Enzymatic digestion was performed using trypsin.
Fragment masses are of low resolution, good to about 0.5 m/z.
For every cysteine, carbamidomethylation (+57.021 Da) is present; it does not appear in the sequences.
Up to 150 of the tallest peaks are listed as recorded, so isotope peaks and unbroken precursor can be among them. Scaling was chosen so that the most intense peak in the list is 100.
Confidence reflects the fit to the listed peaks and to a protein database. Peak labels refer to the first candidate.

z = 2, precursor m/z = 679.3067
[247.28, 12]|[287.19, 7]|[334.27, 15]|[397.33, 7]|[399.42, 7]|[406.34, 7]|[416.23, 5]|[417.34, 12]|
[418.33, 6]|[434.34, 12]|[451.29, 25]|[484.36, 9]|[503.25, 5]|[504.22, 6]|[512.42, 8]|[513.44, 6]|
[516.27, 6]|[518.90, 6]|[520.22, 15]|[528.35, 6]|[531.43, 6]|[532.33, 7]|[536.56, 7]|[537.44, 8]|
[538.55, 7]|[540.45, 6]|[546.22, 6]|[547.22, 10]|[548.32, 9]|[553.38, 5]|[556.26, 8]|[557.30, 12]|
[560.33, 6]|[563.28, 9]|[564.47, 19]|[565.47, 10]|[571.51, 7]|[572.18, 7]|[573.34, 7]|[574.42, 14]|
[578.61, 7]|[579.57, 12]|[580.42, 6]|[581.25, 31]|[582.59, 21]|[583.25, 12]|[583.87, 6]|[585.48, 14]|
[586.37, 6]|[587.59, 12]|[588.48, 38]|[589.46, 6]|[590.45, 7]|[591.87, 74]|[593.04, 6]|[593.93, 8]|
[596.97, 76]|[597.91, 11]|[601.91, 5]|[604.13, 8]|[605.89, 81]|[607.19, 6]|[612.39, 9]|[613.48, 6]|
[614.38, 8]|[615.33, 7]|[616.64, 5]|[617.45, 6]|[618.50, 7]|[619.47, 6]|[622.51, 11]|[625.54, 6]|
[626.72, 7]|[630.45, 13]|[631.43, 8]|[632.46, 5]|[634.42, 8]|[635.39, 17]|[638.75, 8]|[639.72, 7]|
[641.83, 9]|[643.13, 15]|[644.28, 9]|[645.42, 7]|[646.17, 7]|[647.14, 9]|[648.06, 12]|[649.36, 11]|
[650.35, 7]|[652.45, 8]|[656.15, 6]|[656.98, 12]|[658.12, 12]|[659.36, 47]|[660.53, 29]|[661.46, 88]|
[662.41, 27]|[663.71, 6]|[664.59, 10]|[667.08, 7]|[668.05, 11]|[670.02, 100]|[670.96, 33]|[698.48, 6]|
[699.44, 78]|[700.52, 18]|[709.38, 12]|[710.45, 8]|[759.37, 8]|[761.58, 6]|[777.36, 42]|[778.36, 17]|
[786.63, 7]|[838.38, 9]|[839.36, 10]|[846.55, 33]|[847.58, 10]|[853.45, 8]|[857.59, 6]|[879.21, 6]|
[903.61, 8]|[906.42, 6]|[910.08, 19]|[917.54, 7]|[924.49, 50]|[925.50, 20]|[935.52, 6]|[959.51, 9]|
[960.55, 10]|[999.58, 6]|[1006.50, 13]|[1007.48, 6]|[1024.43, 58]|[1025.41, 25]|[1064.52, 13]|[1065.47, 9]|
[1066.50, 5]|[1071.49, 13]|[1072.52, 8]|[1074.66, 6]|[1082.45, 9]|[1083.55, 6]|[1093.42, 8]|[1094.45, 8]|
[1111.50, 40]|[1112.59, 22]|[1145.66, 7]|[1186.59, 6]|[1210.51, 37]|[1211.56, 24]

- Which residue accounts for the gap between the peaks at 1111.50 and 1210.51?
  A residue mass of 99.07, that of valine (V), matches the observed gap of 99.01.

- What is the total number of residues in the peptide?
  Its length is 11 residues.

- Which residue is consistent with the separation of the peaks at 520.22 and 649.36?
  The spacing of 129.14 matches glutamate (E), whose residue mass is 129.04.

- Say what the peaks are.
  y3 (334.27); y4 (520.22); y5 (649.36); y6 (777.36); y7 (924.49); y8 (1071.49); y9 (1186.59); b3 (287.19); b5 (581.25); b6 (709.38); b7 (838.38); b8 (1024.43); b9 (1111.50); b10 (1210.51); b10^2 (605.89); y6-H2O (759.37); y7-H2O (906.42); b4-H2O (416.23); b5-H2O (563.28); b8-H2O (1006.50); b9-H2O (1093.42); b9-NH3 (1094.45); p-H2O^2 (670.02); y6 13C (778.36); y7 13C (925.50); b8 13C (1025.41); y8 13C (1072.52); b9 13C (1112.59); b10 13C (1211.56)

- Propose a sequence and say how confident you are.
  GNDFFKEWSVE
Conf.: 99%
Other candidates: none found

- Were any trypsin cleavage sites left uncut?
  1, on the C-terminal side of K6.

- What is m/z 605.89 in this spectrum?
  The m/z 605.89 peak is b10^2, meaning the first 10 residues (GNDFFKEWSV), charge 2+.

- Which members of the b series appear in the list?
  b3, b5, b6, b7, b8, b9 and b10.